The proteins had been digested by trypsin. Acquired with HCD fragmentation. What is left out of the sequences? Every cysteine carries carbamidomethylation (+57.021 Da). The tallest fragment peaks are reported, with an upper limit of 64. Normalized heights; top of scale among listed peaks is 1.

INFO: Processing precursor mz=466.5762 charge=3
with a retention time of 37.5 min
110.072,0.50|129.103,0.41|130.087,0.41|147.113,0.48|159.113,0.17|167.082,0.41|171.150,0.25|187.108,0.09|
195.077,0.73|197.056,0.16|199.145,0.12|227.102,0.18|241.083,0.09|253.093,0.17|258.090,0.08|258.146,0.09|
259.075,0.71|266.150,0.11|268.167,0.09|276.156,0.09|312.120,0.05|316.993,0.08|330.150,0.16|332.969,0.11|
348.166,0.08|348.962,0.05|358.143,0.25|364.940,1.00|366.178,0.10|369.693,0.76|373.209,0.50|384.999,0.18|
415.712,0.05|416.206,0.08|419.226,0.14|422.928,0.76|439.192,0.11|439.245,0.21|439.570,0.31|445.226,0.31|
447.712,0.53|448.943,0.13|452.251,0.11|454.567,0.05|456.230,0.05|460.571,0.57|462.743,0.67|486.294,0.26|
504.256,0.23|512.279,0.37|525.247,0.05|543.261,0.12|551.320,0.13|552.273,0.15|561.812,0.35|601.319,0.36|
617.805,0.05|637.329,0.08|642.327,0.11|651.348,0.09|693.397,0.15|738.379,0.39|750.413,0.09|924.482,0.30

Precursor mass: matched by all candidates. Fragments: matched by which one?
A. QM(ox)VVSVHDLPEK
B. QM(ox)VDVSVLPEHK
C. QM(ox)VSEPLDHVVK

Option A, QM(ox)VVSVHDLPEK.

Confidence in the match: confident
Assignments: 110.072 = Imm-H, 129.103 = y1-H2O, 130.087 = y1-NH3, 147.113 = y1, 171.150 = int. VV-CO, 187.108 = y3^2+, 199.145 = int. VV, 227.102 = int. PE, 253.093 = int. HD, 258.090 = b2-H2O, 258.146 = y2-H2O, 259.075 = b2-NH3, 276.156 = y2, 358.143 = b3-NH3, 366.178 = int. HDL, 369.693 = y6^2+, 373.209 = y3, 419.226 = y7^2+, 439.192 = int. SVHD, 447.712 = b8-H2O^2+, 456.230 = b4-H2O, 460.571 = p-H2O^3+, 462.743 = y8^2+, 486.294 = y4, 504.256 = b9-H2O^2+, 512.279 = y9^2+, 543.261 = b5-H2O, 561.812 = y10^2+, 601.319 = y5, 642.327 = b6-H2O, 738.379 = y6, 924.482 = y8